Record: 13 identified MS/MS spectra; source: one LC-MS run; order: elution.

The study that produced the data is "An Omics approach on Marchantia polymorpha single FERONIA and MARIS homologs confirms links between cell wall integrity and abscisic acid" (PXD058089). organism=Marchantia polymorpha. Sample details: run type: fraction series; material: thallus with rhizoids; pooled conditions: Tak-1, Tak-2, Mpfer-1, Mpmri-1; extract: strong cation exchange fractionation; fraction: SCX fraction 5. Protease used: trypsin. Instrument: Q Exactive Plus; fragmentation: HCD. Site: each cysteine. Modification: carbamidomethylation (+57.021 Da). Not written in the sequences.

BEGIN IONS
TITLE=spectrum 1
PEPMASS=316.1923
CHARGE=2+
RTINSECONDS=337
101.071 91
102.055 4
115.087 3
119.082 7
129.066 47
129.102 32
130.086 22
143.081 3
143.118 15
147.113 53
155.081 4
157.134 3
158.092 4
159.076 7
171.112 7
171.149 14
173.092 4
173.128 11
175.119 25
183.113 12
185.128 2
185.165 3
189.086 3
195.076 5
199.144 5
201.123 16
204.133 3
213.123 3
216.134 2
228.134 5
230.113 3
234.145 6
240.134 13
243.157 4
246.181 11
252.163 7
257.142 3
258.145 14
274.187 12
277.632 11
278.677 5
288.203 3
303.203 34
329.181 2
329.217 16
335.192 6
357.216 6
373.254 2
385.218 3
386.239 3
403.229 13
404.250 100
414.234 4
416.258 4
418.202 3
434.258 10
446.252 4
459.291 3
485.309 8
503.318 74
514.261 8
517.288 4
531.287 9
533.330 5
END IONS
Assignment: GAVTGVK
Assignment confidence: very high, 99%
Calculated monoisotopic mass: 630.3701 Da
Peak identities:
* 101.071 = a_2
* 129.066 = b_2
* 129.102 = y_1-H2O
* 130.086 = y_1-NH3
* 143.118 = int(AV-CO)
* 147.113 = y_1
* 159.076 = int(TG)
* 171.112 = int(AV)
* 173.128 = int(VT-CO)
* 183.113 = int(VT-H2O)
* 201.123 = int(VT)
* 228.134 = b_3
* 240.134 = int(VTG-H2O)
* 243.157 = y_5-H2O++
* 246.181 = y_2
* 252.163 = y_5++
* 258.145 = int(VTG)
* 278.677 = y_6-H2O++
* 303.203 = y_3
* 329.181 = b_4
* 357.216 = int(VTGV)
* 386.239 = y_4-H2O
* 404.250 = y_4
* 485.309 = y_5-H2O
* 503.318 = y_5

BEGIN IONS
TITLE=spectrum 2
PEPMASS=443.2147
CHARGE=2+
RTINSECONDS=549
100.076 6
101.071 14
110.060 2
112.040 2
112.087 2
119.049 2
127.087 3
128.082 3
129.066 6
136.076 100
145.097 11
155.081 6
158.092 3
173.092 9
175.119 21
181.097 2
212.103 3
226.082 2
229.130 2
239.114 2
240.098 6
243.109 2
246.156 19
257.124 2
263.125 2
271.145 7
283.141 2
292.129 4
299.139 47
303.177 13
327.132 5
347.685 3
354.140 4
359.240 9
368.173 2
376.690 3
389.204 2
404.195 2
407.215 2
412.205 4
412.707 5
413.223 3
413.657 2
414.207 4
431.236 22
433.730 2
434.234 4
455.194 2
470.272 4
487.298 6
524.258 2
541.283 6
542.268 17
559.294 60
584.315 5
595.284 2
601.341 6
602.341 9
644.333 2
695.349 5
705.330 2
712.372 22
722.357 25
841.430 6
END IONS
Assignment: YYQQGAR
Assignment confidence: very high, 99%
Calculated monoisotopic mass: 884.4141 Da
Source protein: Fructose-bisphosphate aldolase (AXG93_684s1190, A0A176W6T7)
Peak identities:
* 101.071 = imm Q
* 112.087 = imm R-NH3
* 129.066 = int(GA)
* 136.076 = imm Y
* 158.092 = y_1-NH3
* 175.119 = y_1
* 229.130 = y_2-NH3
* 246.156 = y_2
* 257.124 = int(QQ)
* 292.129 = int(YQ)
* 299.139 = a_2
* 303.177 = y_3
* 327.132 = b_2
* 413.223 = y_4-H2O
* 414.207 = y_4-NH3
* 431.236 = y_4
* 455.194 = b_3
* 542.268 = y_5-NH3
* 559.294 = y_5
* 705.330 = y_6-NH3
* 722.357 = y_6

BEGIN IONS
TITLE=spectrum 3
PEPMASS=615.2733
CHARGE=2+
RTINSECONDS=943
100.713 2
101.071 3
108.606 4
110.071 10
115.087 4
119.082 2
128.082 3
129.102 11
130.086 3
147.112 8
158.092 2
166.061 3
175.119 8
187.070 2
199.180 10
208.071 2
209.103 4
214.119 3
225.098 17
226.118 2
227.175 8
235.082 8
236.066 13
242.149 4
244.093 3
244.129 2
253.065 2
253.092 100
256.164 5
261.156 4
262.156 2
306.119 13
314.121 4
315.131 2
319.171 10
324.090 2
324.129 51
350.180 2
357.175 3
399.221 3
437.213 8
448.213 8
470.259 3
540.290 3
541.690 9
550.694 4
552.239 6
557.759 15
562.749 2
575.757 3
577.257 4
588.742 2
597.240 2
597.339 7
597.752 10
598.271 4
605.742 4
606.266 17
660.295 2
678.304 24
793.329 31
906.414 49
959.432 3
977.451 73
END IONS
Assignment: DHALDTEEGSR
Assignment confidence: very high, 99%
Calculated monoisotopic mass: 1228.5320 Da
Peak identities:
* 110.071 = imm H
* 158.092 = y_1-NH3
* 175.119 = y_1
* 187.070 = int(EG)
* 209.103 = int(HA)
* 225.098 = a_2
* 235.082 = b_2-H2O
* 253.092 = b_2
* 306.119 = b_3-H2O
* 319.171 = y_3
* 324.129 = b_3
* 437.213 = b_4
* 448.213 = y_4
* 552.239 = b_5
* 557.759 = y_10++
* 577.257 = y_5
* 606.266 = precursor-H2O++
* 660.295 = y_6-H2O
* 678.304 = y_6
* 793.329 = y_7
* 906.414 = y_8
* 959.432 = y_9-H2O
* 977.451 = y_9

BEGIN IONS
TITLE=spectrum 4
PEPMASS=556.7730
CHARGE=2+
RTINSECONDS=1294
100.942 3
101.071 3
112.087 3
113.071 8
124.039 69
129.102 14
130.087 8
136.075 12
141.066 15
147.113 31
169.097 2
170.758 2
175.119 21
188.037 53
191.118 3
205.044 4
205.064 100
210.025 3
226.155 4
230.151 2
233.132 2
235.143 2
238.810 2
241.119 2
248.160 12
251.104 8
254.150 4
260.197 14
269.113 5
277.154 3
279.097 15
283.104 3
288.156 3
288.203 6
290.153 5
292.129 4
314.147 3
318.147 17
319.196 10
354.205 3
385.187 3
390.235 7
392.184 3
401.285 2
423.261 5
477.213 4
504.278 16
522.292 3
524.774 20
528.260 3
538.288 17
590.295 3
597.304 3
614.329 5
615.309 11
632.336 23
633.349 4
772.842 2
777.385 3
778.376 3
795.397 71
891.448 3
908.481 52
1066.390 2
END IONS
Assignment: GM[Oxidation]IYQNAATK
Assignment confidence: very high, 99%
Calculated monoisotopic mass: 1111.5332 Da
Source protein: Dirigent protein (Mp_3g24140, A0AAF6B485)
Peak identities:
* 101.071 = imm Q
* 129.102 = y_1-H2O
* 130.087 = y_1-NH3
* 136.075 = imm Y
* 141.066 = b_2-CH4SO
* 147.113 = y_1
* 205.064 = b_2
* 230.151 = y_2-H2O
* 248.160 = y_2
* 254.150 = b_3-CH4SO
* 277.154 = int(IY)
* 290.153 = a_3
* 292.129 = int(YQ)
* 314.147 = int(QNA)
* 318.147 = b_3
* 319.196 = y_3
* 390.235 = y_4
* 504.278 = y_5
* 524.774 = precursor-CH4SO++
* 528.260 = y_9++
* 614.329 = y_6-H2O
* 615.309 = y_6-NH3
* 632.336 = y_6
* 777.385 = y_7-H2O
* 778.376 = y_7-NH3
* 795.397 = y_7
* 891.448 = y_8-NH3
* 908.481 = y_8

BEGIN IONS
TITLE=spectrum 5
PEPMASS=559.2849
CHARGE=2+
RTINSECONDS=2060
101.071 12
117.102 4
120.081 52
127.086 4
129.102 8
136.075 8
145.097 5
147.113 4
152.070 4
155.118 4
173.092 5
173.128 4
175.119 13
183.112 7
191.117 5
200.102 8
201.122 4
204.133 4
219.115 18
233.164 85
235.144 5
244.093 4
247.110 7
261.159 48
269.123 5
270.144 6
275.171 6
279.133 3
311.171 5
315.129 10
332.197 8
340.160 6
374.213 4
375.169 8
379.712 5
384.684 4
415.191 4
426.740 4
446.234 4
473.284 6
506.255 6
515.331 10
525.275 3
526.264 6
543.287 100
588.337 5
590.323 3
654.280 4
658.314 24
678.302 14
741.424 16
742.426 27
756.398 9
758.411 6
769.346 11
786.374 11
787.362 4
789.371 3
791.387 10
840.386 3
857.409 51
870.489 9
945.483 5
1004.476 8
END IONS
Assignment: LFAQDPGNAGK
Assignment confidence: very high, 99%
Calculated monoisotopic mass: 1116.5564 Da
Source protein: Alliinase C-terminal domain-containing protein (AXG93_146s1060, A0A176W9F5)
Peak identities:
* 101.071 = imm Q
* 120.081 = imm F
* 129.102 = y_1-H2O
* 147.113 = y_1
* 200.102 = int(AQ)
* 204.133 = y_2
* 233.164 = a_2
* 244.093 = int(QD)
* 261.159 = b_2
* 269.123 = int(PGN)
* 275.171 = y_3
* 315.129 = int(AQD)
* 332.197 = b_3
* 340.160 = int(PGNA)
* 384.684 = y_8-H2O++
* 446.234 = y_5
* 526.264 = y_6-NH3
* 543.287 = y_6
* 658.314 = y_7
* 769.346 = y_8-NH3
* 786.374 = y_8
* 840.386 = y_9-NH3
* 857.409 = y_9
* 1004.476 = y_10

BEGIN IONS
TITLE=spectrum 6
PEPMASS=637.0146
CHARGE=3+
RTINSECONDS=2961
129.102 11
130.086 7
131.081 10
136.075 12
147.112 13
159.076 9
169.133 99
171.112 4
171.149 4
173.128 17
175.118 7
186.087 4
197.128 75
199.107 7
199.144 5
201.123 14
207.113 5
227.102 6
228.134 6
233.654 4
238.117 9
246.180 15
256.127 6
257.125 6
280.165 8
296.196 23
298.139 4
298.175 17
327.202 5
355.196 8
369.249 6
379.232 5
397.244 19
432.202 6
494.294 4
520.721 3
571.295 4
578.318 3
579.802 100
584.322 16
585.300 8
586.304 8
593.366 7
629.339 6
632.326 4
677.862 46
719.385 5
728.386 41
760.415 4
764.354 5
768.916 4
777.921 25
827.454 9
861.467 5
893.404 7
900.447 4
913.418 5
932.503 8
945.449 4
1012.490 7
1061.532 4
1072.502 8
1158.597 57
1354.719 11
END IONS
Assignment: ASPVVTPVPEATKQEEVK
Assignment confidence: very high, 99%
Calculated monoisotopic mass: 1908.0204 Da
Source protein: Proton pump-interactor 1 (AXG93_4280s1100, A0A176WN40)
Peak identities:
* 129.102 = y_1-H2O
* 130.086 = y_1-NH3
* 131.081 = a_2
* 147.112 = y_1
* 159.076 = b_2
* 169.133 = int(PV-CO)
* 171.112 = int(TP-CO)
* 171.149 = int(VV-CO)
* 173.128 = int(VT-CO)
* 197.128 = int(PV)
* 199.107 = int(TP)
* 199.144 = int(VV)
* 201.123 = int(VT)
* 227.102 = int(PE)
* 228.134 = a_3
* 238.117 = b_3-H2O
* 246.180 = y_2
* 256.127 = b_3
* 280.165 = int(VTP-H2O)
* 296.196 = int(PVV)
* 298.139 = int(PEA)
* 298.175 = int(VTP)
* 327.202 = a_4
* 355.196 = b_4
* 397.244 = int(PVVT)
* 494.294 = int(PVVTP)
* 571.295 = y_10-NH3++
* 579.802 = y_10++
* 584.322 = y_16+++
* 593.366 = int(PVVTPV)
* 629.339 = y_11++
* 632.326 = y_5
* 677.862 = y_12++
* 719.385 = y_13-H2O++
* 728.386 = y_13++
* 760.415 = y_6
* 768.916 = y_14-H2O++
* 777.921 = y_14++
* 827.454 = y_15++
* 861.467 = y_7
* 932.503 = y_8
* 1158.597 = y_10
* 1354.719 = y_12

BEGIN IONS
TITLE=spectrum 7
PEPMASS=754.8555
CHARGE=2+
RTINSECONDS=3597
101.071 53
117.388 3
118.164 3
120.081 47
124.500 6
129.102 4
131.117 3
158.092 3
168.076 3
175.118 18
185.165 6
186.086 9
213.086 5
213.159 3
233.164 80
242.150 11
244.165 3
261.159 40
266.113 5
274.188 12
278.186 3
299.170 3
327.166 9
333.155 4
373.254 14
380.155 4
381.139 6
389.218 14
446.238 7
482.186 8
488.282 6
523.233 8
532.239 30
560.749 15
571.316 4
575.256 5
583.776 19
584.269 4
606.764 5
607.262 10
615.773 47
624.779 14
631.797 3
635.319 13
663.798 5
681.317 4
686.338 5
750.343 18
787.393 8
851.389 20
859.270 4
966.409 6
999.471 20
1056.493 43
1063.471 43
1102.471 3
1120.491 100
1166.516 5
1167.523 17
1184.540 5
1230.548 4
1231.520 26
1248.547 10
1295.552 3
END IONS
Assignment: FLQGPDTDM[Oxidation]DVVR
Assignment confidence: very high, 99%
Calculated monoisotopic mass: 1507.6977 Da
Source protein: non-specific serine/threonine protein kinase (AXG93_2587s1380, A0A176WSA1)
Peak identities:
* 101.071 = imm Q
* 120.081 = imm F
* 158.092 = y_1-NH3
* 175.118 = y_1
* 186.086 = int(QG)
* 213.086 = int(PD)
* 233.164 = a_2
* 242.150 = int(LQ)
* 261.159 = b_2
* 274.188 = y_2
* 299.170 = int(LQG)
* 373.254 = y_3
* 389.218 = b_3
* 446.238 = b_4
* 488.282 = y_4
* 523.233 = y_9-H2O++
* 532.239 = y_9++
* 560.749 = y_10++
* 571.316 = y_5-CH4SO
* 615.773 = y_11-H2O++
* 624.779 = y_11++
* 635.319 = y_5
* 681.317 = y_12++
* 750.343 = y_6
* 787.393 = y_7-CH4SO
* 851.389 = y_7
* 966.409 = y_8
* 999.471 = y_9-CH4SO
* 1056.493 = y_10-CH4SO
* 1063.471 = y_9
* 1102.471 = y_10-H2O
* 1120.491 = y_10
* 1230.548 = y_11-H2O
* 1231.520 = y_11-NH3
* 1248.547 = y_11

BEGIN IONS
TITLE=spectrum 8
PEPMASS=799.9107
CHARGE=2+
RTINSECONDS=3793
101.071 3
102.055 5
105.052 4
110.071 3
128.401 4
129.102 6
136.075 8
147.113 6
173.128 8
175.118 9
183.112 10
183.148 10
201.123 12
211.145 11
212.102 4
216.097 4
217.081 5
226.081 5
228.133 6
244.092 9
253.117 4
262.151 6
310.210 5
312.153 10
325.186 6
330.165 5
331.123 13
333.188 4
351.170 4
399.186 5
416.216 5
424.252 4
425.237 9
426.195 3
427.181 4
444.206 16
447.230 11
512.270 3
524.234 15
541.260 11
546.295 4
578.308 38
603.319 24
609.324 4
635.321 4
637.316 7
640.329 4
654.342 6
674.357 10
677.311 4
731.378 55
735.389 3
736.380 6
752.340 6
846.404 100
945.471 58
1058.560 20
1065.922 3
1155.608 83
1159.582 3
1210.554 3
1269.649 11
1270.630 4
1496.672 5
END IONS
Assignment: LSENPLVDGAGVNASR
Assignment confidence: very high, 99%
Calculated monoisotopic mass: 1597.8060 Da
Peak identities:
* 102.055 = imm E
* 173.128 = a_2
* 175.118 = y_1
* 183.112 = b_2-H2O
* 183.148 = int(PL-CO)
* 201.123 = b_2
* 211.145 = int(PL)
* 212.102 = int(NP)
* 216.097 = int(EN-CO)
* 217.081 = int(SE)
* 226.081 = int(EN-H2O)
* 228.133 = int(AGV)
* 244.092 = int(EN)
* 262.151 = y_2
* 310.210 = int(PLV)
* 312.153 = b_3-H2O
* 325.186 = int(NPL)
* 330.165 = b_3
* 331.123 = int(SEN)
* 333.188 = y_3
* 416.216 = a_4
* 424.252 = int(NPLV)
* 425.237 = int(PLVD)
* 426.195 = b_4-H2O
* 427.181 = b_4-NH3
* 444.206 = b_4
* 447.230 = y_4
* 524.234 = b_5-NH3
* 541.260 = b_5
* 546.295 = y_5
* 578.308 = y_12++
* 603.319 = y_6
* 637.316 = b_6-NH3
* 654.342 = b_6
* 674.357 = y_7
* 731.378 = y_8
* 736.380 = b_7-NH3
* 846.404 = y_9
* 945.471 = y_10
* 1058.560 = y_11
* 1155.608 = y_12
* 1269.649 = y_13

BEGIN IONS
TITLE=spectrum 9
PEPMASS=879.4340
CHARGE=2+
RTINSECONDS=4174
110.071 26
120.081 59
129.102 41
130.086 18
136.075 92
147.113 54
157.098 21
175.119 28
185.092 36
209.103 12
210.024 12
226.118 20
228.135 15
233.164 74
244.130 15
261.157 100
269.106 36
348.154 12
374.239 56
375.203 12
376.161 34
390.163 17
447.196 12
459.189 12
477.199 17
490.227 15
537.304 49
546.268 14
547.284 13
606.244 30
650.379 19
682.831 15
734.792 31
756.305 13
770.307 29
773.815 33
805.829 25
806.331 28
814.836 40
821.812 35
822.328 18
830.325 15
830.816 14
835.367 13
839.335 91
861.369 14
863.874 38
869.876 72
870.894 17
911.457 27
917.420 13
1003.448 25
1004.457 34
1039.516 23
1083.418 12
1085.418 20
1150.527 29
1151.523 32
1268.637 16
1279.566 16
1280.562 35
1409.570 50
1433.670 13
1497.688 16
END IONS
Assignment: LFNDTQQNM[Oxidation]LYLNK
Assignment confidence: very high, 99%
Calculated monoisotopic mass: 1756.8454 Da
Source protein: starch synthase (AXG93_3384s1460, A0A176WH60)
Peak identities:
* 120.081 = imm F
* 129.102 = y_1-H2O
* 130.086 = y_1-NH3
* 136.075 = imm Y
* 147.113 = y_1
* 233.164 = a_2
* 244.130 = y_2-NH3
* 261.157 = b_2
* 374.239 = y_3
* 375.203 = b_3
* 490.227 = b_4
* 537.304 = y_4
* 650.379 = y_5
* 911.457 = y_7
* 1039.516 = y_8
* 1268.637 = y_10
* 1497.688 = b_12

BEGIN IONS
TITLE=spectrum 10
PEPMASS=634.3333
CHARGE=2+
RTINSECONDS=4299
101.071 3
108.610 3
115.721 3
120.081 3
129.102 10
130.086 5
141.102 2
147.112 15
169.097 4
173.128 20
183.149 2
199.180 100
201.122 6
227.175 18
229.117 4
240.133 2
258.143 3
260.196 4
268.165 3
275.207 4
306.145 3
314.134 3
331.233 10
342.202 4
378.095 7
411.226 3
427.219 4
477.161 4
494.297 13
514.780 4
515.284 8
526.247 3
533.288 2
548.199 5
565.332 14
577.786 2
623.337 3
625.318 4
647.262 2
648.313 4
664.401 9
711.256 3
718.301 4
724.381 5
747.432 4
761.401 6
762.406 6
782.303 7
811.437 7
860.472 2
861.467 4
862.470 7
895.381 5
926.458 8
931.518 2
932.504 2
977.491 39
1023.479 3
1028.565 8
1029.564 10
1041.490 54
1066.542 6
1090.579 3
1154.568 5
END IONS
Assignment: LIDDM[Oxidation]VAYAIK
Assignment confidence: very high, 99%
Calculated monoisotopic mass: 1266.6530 Da
Peak identities:
* 129.102 = y_1-H2O
* 130.086 = y_1-NH3
* 147.112 = y_1
* 199.180 = a_2
* 227.175 = b_2
* 229.117 = int(ID)
* 260.196 = y_2
* 306.145 = int(AYA)
* 331.233 = y_3
* 342.202 = b_3
* 378.095 = int(DDM[Oxidation])
* 477.161 = int(DDM[Oxidation]V)
* 494.297 = y_4
* 565.332 = y_5
* 577.786 = y_10++
* 664.401 = y_6
* 811.437 = y_7
* 862.470 = y_8-CH4SO
* 926.458 = y_8
* 977.491 = y_9-CH4SO
* 1023.479 = y_9-H2O
* 1041.490 = y_9
* 1090.579 = y_10-CH4SO
* 1154.568 = y_10
Probable second peptide in the scan: SLGADVVVDYTK/2 at m/z 633.83, with b_2 201.122, b_3 258.143, y_3 411.226, y_4 526.247, y_5 625.318, y_6 724.381, y_10 1066.542

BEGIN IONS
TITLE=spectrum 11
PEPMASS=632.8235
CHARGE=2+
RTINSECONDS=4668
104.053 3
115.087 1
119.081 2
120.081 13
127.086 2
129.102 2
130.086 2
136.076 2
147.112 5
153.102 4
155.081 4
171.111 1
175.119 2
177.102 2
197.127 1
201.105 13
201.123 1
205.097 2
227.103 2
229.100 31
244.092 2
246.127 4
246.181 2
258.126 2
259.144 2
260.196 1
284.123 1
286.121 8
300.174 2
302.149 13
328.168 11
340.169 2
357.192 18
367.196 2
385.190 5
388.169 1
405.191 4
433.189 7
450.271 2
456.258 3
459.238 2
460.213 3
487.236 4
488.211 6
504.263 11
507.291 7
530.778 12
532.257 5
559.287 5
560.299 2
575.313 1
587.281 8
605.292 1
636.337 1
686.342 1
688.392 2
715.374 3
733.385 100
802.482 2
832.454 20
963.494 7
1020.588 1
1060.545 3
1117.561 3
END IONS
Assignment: FGPMVPEGGFVK
Assignment confidence: very high, 99%
Calculated monoisotopic mass: 1263.6322 Da
Peak identities:
* 104.053 = imm M
* 120.081 = imm F
* 127.086 = int(GP-CO)
* 129.102 = y_1-H2O
* 130.086 = y_1-NH3
* 147.112 = y_1
* 155.081 = int(GP)
* 177.102 = a_2
* 197.127 = int(VP)
* 201.105 = int(PM-CO)
* 205.097 = b_2
* 227.103 = int(PE)
* 229.100 = int(PM)
* 244.092 = int(EGG)
* 246.181 = y_2
* 284.123 = int(PEG)
* 286.121 = int(GPM)
* 302.149 = b_3
* 328.168 = int(PMV)
* 367.196 = y_7++
* 385.190 = int(GPMV)
* 433.189 = b_4
* 450.271 = y_4
* 488.211 = int(PEGGF)
* 504.263 = a_5
* 507.291 = y_5
* 530.778 = y_10++
* 532.257 = b_5
* 559.287 = y_11++
* 587.281 = int(PEGGFV)
* 636.337 = y_6
* 715.374 = y_7-H2O
* 733.385 = y_7
* 832.454 = y_8
* 963.494 = y_9
* 1060.545 = y_10
* 1117.561 = y_11

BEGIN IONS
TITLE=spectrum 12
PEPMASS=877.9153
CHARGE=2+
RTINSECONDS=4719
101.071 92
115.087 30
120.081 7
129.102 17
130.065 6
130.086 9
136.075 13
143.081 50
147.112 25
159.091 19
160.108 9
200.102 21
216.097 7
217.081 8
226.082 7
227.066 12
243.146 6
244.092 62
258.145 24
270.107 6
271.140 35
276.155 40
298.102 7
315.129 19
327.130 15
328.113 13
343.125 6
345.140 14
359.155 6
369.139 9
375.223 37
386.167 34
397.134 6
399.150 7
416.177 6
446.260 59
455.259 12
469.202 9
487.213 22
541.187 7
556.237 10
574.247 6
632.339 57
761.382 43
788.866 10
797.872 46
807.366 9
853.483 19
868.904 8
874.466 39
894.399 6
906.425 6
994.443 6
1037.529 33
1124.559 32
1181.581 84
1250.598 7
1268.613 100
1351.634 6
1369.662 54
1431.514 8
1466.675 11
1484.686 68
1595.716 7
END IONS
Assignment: AAQDTSGSYLEWAVEK
Assignment confidence: very high, 99%
Calculated monoisotopic mass: 1753.8159 Da
Source protein: Uncharacterized protein (Mp_5g23710, A0AAF6BLK4)
Peak identities:
* 101.071 = imm Q
* 115.087 = a_2
* 129.102 = y_1-H2O
* 130.086 = y_1-NH3
* 136.075 = imm Y
* 143.081 = b_2
* 147.112 = y_1
* 159.091 = imm W
* 200.102 = int(AQ)
* 216.097 = int(QD-CO)
* 217.081 = int(DT)
* 243.146 = a_3
* 244.092 = int(QD)
* 258.145 = y_2-H2O
* 271.140 = b_3
* 276.155 = y_2
* 315.129 = int(AQD)
* 327.130 = int(QDT-H2O)
* 345.140 = int(QDT)
* 369.139 = b_4-NH3
* 375.223 = y_3
* 386.167 = b_4
* 416.177 = int(AQDT)
* 446.260 = y_4
* 469.202 = b_5-H2O
* 487.213 = b_5
* 556.237 = b_6-H2O
* 574.247 = b_6
* 632.339 = y_5
* 761.382 = y_6
* 797.872 = y_14-H2O++
* 868.904 = precursor-H2O++
* 874.466 = y_7
* 994.443 = b_10
* 1037.529 = y_8
* 1124.559 = y_9
* 1181.581 = y_10
* 1250.598 = y_11-H2O
* 1268.613 = y_11
* 1369.662 = y_12
* 1466.675 = y_13-H2O
* 1484.686 = y_13
* 1595.716 = y_14-NH3

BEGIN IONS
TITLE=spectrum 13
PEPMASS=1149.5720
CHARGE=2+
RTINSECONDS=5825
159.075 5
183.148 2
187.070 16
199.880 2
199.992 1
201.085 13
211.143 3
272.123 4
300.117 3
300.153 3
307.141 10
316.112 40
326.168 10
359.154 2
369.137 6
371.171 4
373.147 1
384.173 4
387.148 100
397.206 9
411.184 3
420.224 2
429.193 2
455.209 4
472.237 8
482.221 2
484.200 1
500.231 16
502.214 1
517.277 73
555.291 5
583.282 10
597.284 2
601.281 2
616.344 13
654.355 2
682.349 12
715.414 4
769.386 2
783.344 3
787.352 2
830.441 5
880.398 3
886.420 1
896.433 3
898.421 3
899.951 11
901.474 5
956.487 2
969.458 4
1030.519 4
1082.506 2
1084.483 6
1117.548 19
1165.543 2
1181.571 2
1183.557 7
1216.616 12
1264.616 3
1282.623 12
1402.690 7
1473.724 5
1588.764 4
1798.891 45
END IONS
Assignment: DAEAIPLDAWVSEADVVPLCK
Assignment confidence: very high, 99%
Calculated monoisotopic mass: 2297.1249 Da
Source protein: Ferredoxin--nitrite reductase, chloroplastic (Mp_3g24720, A0AAF6B4F9)
Peak identities:
* 159.075 = a_2
* 183.148 = int(IP-CO)
* 187.070 = b_2
* 201.085 = int(AE)
* 211.143 = int(IP)
* 272.123 = int(AEA)
* 300.153 = int(LDA)
* 307.141 = y_2
* 316.112 = b_3
* 326.168 = int(PLD)
* 359.154 = a_4
* 369.137 = b_4-H2O
* 371.171 = int(PLC)
* 373.147 = int(DAW)
* 387.148 = b_4
* 397.206 = int(PLDA)
* 420.224 = y_3
* 472.237 = a_5
* 482.221 = b_5-H2O
* 500.231 = b_5
* 517.277 = y_4
* 583.282 = int(PLDAW)
* 597.284 = b_6
* 616.344 = y_5
* 682.349 = int(PLDAWV)
* 715.414 = y_6
* 830.441 = y_7
* 896.433 = b_9
* 899.951 = y_16++
* 901.474 = y_8
* 956.487 = y_17++
* 1030.519 = y_9
* 1082.506 = b_10
* 1117.548 = y_10
* 1181.571 = b_11
* 1216.616 = y_11
* 1402.690 = y_12
* 1473.724 = y_13
* 1588.764 = y_14
* 1798.891 = y_16